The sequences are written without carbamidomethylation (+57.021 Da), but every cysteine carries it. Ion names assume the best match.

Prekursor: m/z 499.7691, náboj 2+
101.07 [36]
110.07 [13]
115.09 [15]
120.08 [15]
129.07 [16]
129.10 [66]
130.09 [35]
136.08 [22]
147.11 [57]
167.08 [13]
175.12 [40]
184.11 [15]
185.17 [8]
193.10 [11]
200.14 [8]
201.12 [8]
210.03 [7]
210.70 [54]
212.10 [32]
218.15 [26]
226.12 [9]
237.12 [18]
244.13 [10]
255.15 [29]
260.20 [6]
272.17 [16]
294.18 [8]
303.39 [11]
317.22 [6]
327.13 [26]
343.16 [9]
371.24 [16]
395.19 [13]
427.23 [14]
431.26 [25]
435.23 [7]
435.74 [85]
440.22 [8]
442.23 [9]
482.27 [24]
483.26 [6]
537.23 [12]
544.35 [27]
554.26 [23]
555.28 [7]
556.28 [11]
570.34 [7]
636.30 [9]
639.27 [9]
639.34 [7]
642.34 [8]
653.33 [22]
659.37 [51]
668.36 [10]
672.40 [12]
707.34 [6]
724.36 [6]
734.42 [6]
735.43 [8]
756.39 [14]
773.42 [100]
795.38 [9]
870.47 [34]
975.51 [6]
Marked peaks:
- y1+, 147.11
- y2+, 218.15
- y3+, 317.22
- y4+, 431.26
- y5+, 544.35
- y6+, 659.37
- y7+, 773.42
- y8+, 870.47
- y8++, 435.74
- b2+, 129.07
- b3+, 226.12
- y1-H2O+, 129.10
- y1-NH3+, 130.09
- y2-H2O+, 200.14
- y2-NH3+, 201.12
- y6-NH3+, 642.34
- y7-NH3+, 756.39
- y8-NH3++, 427.23
- a2+, 101.07
- int. PN-CO, 184.11
- int. PN, 212.10
- int. PND, 327.13
- int. NDI, 343.16
- int. PNDI, 440.22
- int. DINV, 442.23
- int. PNDIN, 554.26
- int. PNDINV, 653.33
Candidates:
1. GAPNDINVAK - confident
Modifications: none
Elemental formula: C42H71N13O15
Precursor mass error: +4.4 ppm
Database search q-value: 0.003
Order not fixed by the main ion series: G1-A2

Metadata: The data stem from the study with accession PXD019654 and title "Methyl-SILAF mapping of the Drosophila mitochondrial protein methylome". Taxonomy: Drosophila melanogaster. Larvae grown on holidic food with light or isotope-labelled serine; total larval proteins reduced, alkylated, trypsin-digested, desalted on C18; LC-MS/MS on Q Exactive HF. Enzyme used for proteolysis: trypsin. Tandem mass spectra were obtained by HCD.